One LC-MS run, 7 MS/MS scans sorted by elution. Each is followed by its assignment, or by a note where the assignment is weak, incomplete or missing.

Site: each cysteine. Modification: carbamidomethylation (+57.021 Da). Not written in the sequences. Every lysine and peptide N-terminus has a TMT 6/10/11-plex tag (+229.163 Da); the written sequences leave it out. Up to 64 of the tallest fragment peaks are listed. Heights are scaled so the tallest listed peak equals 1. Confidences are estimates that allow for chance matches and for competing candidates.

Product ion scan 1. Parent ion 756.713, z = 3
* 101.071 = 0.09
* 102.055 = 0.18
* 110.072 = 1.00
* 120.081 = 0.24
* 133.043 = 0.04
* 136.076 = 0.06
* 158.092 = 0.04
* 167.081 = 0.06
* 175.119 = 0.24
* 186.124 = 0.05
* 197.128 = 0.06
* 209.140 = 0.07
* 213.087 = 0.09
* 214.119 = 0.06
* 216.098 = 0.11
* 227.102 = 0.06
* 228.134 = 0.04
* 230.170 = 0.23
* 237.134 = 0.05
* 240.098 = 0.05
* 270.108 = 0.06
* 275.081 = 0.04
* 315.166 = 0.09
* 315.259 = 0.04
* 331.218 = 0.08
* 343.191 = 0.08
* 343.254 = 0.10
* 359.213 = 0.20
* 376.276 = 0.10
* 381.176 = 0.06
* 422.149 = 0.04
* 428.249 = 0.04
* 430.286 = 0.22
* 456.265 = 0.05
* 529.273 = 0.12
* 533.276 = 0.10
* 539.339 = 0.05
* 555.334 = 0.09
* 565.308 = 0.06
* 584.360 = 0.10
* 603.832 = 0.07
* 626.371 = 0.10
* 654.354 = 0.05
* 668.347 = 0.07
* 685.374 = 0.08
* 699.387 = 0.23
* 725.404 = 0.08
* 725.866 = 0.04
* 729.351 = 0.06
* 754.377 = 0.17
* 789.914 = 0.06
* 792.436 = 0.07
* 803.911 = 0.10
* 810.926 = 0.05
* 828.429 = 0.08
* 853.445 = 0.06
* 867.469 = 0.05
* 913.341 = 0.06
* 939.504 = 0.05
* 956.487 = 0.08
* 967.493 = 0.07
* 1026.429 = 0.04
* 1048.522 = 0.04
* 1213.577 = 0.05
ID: LSPGDEQVNCFNINYLR [99%]
Modifications: only the fixed ones
Matched peaks:
175.119: y1+
565.308: y4+
792.436: y6+
939.504: y7+
1213.577: y9+
343.254: b1+
430.286: b2+
584.360: b4+
699.387: b5+
828.429: b6+
956.487: b7+
158.092: y1-NH3+
315.259: a1+
270.108: int. PGD
422.149: int. NCF
101.071: imm. Q
102.055: imm. E
120.081: imm. F
133.043: imm. C(cam)
136.076: imm. Y
230.170: tag ion

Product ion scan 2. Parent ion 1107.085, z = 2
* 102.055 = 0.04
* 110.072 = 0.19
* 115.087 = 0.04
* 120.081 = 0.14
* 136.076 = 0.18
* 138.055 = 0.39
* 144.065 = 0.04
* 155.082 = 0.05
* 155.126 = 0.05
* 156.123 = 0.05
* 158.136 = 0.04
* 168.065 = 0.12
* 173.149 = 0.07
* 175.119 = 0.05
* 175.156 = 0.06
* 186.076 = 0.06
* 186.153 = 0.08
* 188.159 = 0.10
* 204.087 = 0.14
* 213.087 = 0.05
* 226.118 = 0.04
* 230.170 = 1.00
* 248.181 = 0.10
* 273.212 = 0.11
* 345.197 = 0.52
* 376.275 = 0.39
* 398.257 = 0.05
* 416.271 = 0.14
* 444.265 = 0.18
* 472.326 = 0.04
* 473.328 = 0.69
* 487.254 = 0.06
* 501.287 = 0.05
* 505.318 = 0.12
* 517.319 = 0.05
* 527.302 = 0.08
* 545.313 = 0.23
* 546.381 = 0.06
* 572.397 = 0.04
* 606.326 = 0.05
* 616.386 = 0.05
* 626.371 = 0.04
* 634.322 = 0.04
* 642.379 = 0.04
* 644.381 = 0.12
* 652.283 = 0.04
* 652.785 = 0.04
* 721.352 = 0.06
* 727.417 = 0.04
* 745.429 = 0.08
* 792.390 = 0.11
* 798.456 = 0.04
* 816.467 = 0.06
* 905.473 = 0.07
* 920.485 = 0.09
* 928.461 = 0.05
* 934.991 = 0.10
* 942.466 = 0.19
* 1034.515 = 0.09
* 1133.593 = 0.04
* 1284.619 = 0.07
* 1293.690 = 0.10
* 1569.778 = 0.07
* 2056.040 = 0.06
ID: DVTVTAIGIGDMFHEK + a sodium ion in place of a proton (+21.982 Da) (site open) [90%]
Matched peaks:
376.275: y1+
505.318: y2+
642.379: y3+
920.485: y5+
1284.619: y9+
1569.778: y12+
934.991: y15++
345.197: b1+
444.265: b2+
545.313: b3+
644.381: b4+
745.429: b5+
816.467: b6+
1293.690: b11+
527.302: b3-H2O+
626.371: b4-H2O+
727.417: b5-H2O+
798.456: b6-H2O+
416.271: a2+
517.319: a3+
616.386: a4+
102.055: imm. E
110.072: imm. H
120.081: imm. F
230.170: tag ion

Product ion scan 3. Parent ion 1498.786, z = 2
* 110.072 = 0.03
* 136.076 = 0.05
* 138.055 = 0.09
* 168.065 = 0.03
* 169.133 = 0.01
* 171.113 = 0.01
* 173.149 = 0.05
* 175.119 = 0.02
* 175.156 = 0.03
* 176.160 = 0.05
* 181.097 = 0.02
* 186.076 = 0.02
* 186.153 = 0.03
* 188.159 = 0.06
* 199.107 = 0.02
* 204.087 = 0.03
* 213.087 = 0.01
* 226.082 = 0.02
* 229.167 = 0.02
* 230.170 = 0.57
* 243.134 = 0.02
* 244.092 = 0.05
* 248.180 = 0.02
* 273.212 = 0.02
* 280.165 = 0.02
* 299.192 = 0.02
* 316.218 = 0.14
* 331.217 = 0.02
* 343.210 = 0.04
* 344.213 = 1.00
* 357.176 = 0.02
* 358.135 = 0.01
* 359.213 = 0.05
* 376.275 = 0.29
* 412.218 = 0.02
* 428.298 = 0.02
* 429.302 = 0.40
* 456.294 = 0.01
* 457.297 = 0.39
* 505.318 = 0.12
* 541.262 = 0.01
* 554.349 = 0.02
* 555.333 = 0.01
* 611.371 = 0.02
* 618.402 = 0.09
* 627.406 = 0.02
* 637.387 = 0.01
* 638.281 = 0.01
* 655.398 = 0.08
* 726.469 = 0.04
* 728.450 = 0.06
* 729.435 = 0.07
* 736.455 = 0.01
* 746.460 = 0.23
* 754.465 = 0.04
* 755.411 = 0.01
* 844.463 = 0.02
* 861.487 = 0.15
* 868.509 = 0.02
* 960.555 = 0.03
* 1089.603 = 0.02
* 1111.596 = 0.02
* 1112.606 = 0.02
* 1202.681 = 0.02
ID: NIPTVNENLENYYLEVN[+0.9840]QLEK picked at isotope +1 [90%]
Modifications: deamidation on N17
Matched peaks:
376.275: y1+
505.318: y2+
618.402: y3+
746.460: y4+
861.487: y5+
960.555: y6+
1089.603: y7+
1202.681: y8+
344.213: b1+
457.297: b2+
554.349: b3+
655.398: b4+
754.465: b5+
868.509: b6+
1111.596: b8+
728.450: y4-H2O+
729.435: y4-NH3+
844.463: y5-NH3+
637.387: b4-H2O+
736.455: b5-H2O+
316.218: a1+
429.302: a2+
627.406: a4+
726.469: a5+
171.113: int. PT-CO
181.097: int. PT-H2O
199.107: int. PT
226.082: int. NE-H2O
243.134: int. LE
244.092: int. NE
357.176: int. ENL
358.135: int. NEN
412.218: int. PTVN
541.262: int. PTVNE
136.076: imm. Y
230.170: tag ion
1112.606: b8+ isotope

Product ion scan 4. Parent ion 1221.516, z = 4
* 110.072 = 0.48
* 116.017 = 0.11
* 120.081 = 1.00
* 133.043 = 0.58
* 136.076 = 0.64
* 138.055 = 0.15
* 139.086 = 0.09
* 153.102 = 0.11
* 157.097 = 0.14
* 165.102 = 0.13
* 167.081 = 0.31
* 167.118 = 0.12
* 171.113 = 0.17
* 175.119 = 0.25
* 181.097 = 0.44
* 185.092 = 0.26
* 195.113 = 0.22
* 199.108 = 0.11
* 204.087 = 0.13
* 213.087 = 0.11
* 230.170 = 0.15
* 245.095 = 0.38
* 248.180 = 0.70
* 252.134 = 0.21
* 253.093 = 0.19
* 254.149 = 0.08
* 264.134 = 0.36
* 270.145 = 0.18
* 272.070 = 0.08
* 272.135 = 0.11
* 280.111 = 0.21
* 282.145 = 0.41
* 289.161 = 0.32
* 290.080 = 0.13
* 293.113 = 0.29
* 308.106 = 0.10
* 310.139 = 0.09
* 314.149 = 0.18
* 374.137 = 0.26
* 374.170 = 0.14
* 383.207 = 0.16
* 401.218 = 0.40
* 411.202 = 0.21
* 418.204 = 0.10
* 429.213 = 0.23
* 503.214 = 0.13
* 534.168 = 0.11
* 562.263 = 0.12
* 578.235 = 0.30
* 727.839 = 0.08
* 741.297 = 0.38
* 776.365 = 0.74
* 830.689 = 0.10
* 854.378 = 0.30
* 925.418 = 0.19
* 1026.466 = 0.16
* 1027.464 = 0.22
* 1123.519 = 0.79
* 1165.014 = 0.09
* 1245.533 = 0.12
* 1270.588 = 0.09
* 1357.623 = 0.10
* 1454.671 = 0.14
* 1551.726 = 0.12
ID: Q[+0.9840]VYEVHDSDDWTIHDFECPMECFCPPSFPTALYCENR picked at isotope +1 [60%]; QVYEVHDSDDWTIHDFECPMECFCPPSFPTALYCENR picked at isotope +2 [30%]
Either deamidation, or the instrument picked a heavier isotope.
Matched peaks (first sequence):
175.119: y1+
289.161: y2+
418.204: y3+
578.235: y4+
741.297: y5+
854.378: y6+
925.418: y7+
1026.466: y8+
1123.519: y9+
562.263: y9++
1270.588: y10+
1357.623: y11+
1454.671: y12+
727.839: y12++
1551.726: y13+
776.365: y13++
272.135: y2-NH3+
1165.014: b17-H2O++
1245.533: b18-NH3++
157.097: int. PS-CO
167.081: int. PS-H2O
167.118: int. PP-CO
171.113: int. PT-CO
181.097: int. PT-H2O
185.092: int. PS
195.113: int. PP
199.108: int. PT
252.134: int. PTA-H2O
253.093: int. HD
264.134: int. PPS-H2O
270.145: int. PTA
272.070: int. EC-H2O
280.111: int. CF-CO
282.145: int. PPS
290.080: int. EC
293.113: int. YE
308.106: int. CF
383.207: int. WTI-H2O
401.218: int. WTI
429.213: int. PPSF
110.072: imm. H
120.081: imm. F
133.043: imm. C(cam)
136.076: imm. Y
230.170: tag ion
1027.464: y8+ isotope

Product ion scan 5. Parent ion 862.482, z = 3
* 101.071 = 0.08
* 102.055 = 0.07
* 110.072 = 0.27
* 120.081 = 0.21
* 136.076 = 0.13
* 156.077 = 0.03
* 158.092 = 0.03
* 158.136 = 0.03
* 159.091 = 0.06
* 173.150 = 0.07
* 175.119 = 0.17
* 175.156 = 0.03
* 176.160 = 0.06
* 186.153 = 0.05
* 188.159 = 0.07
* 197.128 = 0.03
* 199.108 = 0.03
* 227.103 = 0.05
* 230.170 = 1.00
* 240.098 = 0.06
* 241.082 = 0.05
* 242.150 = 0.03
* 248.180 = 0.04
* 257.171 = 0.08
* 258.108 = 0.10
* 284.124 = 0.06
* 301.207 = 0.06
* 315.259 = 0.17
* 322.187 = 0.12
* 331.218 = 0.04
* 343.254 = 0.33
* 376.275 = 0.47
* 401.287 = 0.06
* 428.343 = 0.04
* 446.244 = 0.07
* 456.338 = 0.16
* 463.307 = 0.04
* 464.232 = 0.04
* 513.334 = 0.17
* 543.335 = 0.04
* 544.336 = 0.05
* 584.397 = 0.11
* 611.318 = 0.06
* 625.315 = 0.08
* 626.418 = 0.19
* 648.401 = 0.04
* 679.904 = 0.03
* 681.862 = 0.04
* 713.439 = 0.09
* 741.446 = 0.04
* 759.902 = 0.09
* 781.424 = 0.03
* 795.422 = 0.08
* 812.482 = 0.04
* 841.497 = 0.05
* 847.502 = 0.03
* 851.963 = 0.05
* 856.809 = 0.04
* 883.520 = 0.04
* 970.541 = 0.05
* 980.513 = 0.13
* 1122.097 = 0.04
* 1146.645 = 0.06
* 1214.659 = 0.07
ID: no confident match

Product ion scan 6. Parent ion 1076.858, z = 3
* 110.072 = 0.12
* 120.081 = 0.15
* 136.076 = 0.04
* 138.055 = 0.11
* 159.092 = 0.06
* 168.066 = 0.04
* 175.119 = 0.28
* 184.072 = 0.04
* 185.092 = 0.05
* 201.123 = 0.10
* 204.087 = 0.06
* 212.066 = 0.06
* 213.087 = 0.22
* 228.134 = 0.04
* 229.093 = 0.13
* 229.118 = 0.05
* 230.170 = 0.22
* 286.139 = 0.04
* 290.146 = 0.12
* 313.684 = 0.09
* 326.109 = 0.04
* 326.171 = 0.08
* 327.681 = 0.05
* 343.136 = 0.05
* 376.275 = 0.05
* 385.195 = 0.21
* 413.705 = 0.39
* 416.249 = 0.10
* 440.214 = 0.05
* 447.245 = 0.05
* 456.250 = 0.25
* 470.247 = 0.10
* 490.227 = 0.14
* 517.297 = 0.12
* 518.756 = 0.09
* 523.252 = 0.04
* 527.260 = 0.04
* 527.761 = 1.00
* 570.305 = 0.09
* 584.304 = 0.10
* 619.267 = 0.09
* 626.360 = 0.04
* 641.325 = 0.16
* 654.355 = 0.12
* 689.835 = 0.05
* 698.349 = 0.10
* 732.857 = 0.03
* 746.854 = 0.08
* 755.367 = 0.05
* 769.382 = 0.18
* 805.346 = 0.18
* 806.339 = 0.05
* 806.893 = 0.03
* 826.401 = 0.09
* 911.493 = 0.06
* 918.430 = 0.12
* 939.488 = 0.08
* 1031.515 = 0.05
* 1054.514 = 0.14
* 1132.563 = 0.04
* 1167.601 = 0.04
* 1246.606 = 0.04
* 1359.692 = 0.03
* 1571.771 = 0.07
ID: WTHDGIDINNNFPDLNTLLWEAEDR picked at isotope +1 [99%]
Modifications: only the fixed ones
Matched peaks:
175.119: y1+
290.146: y2+
490.227: y4+
619.267: y5+
805.346: y6+
918.430: y7+
1031.515: y8+
1132.563: y9+
1246.606: y10+
1359.692: y11+
1571.771: y13+
416.249: b1+
517.297: b2+
654.355: b3+
327.681: b3++
769.382: b4+
385.195: b4++
826.401: b5+
413.705: b5++
939.488: b6+
470.247: b6++
1054.514: b7+
527.761: b7++
1167.601: b8+
584.304: b8++
641.325: b9++
698.349: b10++
755.367: b11++
518.756: b7-H2O++
689.835: b10-NH3++
746.854: b11-NH3++
626.360: a3+
911.493: a6+
185.092: int. PD-CO
201.123: int. ID-CO
213.087: int. PD
228.134: int. IN
229.093: int. NN
229.118: int. ID
286.139: int. DGI
326.171: int. PDL
343.136: int. NNN
440.214: int. PDLN
110.072: imm. H
120.081: imm. F
159.092: imm. W
230.170: tag ion

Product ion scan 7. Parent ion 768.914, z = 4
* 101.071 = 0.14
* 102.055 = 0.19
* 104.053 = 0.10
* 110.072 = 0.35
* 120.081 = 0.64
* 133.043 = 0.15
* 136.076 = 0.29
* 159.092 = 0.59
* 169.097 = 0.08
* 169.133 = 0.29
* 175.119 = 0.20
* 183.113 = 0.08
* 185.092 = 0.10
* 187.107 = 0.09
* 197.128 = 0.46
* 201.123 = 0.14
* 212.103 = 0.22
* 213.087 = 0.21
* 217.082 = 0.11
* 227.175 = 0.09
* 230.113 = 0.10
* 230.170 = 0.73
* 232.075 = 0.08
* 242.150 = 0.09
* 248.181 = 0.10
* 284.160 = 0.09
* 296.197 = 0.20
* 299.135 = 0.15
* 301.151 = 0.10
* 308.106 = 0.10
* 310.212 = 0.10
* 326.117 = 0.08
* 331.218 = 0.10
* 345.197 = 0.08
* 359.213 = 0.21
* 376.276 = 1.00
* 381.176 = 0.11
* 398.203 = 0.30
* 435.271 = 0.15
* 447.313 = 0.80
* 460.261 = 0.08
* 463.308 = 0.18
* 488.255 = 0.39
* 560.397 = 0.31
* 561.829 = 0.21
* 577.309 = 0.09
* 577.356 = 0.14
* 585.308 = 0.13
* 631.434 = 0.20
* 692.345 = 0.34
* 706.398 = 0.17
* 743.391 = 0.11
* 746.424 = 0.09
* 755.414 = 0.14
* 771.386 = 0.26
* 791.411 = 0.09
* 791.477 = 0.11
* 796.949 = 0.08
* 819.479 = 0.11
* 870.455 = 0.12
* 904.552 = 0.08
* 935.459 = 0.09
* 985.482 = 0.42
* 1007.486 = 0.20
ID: AFEN[+0.9840]VTDLQWLILDHN[+0.9840]LLENSK [45%]; AFEN[+0.9840]VTDLQ[+0.9840]WLILDHNLLENSK [25%]; AFEN[+0.9840]VTDLQWLILDHNLLENSK picked at isotope +1 [15%]
Matched peaks (first sequence):
376.276: y1+
463.308: y2+
577.356: y3+
706.398: y4+
819.479: y5+
577.309: b3+
692.345: b4+
791.411: b5+
1007.486: b7+
101.071: imm. Q
102.055: imm. E
110.072: imm. H
120.081: imm. F
159.092: imm. W
230.170: tag ion

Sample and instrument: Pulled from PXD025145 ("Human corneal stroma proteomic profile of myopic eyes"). Taxonomy: Homo sapiens. Cross-sectional case-control study comparing the corneal stroma proteome of eyes with low versus high myopia, using lenticules removed during small incision lenticule extraction surgery. Nine eyes per group were pooled into three mixtures per group, labelled with TMT and analysed together in one multiplex split into fractions; key proteins were validated by PRM. Proteins were subjected to digestion with trypsin. These are HCD spectra acquired on Q Exactive.